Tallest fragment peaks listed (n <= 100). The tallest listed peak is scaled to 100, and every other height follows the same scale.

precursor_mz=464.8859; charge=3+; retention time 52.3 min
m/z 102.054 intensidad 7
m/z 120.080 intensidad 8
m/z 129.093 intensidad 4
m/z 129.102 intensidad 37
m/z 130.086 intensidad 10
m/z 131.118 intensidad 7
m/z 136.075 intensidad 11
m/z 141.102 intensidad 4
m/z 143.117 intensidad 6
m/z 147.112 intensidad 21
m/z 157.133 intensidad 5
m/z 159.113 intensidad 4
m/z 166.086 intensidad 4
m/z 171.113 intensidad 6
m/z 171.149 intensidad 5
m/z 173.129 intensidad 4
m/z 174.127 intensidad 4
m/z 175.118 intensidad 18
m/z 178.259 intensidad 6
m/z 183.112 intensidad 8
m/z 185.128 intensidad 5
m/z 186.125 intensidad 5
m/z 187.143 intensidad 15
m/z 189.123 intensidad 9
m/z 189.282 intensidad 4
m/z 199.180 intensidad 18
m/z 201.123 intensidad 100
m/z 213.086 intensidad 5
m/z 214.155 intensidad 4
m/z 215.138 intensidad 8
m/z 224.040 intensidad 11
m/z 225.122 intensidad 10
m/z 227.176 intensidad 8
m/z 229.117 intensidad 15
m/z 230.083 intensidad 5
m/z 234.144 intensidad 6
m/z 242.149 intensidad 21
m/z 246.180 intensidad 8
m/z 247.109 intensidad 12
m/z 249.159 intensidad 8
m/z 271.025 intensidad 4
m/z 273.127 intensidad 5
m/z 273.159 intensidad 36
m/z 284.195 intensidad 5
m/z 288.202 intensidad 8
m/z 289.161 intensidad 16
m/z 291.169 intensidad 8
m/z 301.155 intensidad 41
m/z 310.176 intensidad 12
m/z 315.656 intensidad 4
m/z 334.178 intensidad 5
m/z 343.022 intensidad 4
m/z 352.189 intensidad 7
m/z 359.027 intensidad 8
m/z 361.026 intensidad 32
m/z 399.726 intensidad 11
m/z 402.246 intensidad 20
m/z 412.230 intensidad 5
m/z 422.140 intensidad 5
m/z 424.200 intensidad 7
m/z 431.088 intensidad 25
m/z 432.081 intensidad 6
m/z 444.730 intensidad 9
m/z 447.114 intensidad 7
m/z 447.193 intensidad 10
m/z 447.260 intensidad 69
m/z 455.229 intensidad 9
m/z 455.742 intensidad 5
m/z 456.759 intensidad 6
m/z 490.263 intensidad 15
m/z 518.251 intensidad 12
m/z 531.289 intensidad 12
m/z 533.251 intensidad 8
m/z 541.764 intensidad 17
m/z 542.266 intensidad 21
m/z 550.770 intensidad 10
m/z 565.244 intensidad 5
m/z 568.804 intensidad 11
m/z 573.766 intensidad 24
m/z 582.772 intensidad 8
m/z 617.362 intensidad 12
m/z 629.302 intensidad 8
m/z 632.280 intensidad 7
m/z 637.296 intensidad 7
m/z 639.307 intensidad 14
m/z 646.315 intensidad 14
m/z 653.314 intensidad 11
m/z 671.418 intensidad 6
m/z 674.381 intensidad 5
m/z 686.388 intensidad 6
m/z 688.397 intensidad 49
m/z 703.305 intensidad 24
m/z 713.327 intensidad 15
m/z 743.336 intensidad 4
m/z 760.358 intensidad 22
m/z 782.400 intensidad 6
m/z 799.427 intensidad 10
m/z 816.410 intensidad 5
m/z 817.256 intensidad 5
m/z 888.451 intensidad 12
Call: DLEM(+15.99)KNDELNR (99%)
Modified residues: oxidation on M4 | Elemental formula: C55H93N17O23S | Precursor error: +0.6 ppm | Stretches of unproven order: none
Ions assigned:
  175.118 y1
  289.161 y2
  402.246 y3
  531.289 y4
  646.315 y5
  760.358 y6
  888.451 y7
  444.730 y7^2
  518.251 y8^2
  582.772 y9^2
  639.307 y10^2
  229.117 b2
  743.336 y6-17
  550.770 y9-64^2
  573.766 y9-18^2
  201.123 a2
  102.054 immonium E

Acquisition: Proteins were subjected to digestion with trypsin. Fragmentation = HCD.